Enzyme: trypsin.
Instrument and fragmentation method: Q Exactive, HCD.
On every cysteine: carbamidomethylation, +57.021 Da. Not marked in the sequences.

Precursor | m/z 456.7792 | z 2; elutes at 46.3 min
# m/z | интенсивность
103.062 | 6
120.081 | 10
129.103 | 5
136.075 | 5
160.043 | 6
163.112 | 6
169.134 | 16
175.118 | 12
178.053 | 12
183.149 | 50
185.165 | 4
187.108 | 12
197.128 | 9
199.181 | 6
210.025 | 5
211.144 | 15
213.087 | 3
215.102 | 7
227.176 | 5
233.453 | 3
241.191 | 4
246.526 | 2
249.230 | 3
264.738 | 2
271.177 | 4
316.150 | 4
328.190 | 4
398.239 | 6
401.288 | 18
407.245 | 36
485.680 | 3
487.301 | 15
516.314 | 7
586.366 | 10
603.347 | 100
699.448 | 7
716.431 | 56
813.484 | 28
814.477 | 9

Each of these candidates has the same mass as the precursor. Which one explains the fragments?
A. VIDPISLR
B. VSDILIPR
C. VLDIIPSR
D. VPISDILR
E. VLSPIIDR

D (VPISDILR).

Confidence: 99%
Fragment matches:
y1 175.118
y3 401.288
y4 516.314
y5 603.347
y6 716.431
y7 813.484
y7 2+ 407.245
b2 197.128
y2-NH3 271.177
y7-H2O 2+ 398.239
a2 169.134
int PI-CO 183.149
int IL-CO 199.181
int PI 211.144
int IL 227.176
int ISD 316.150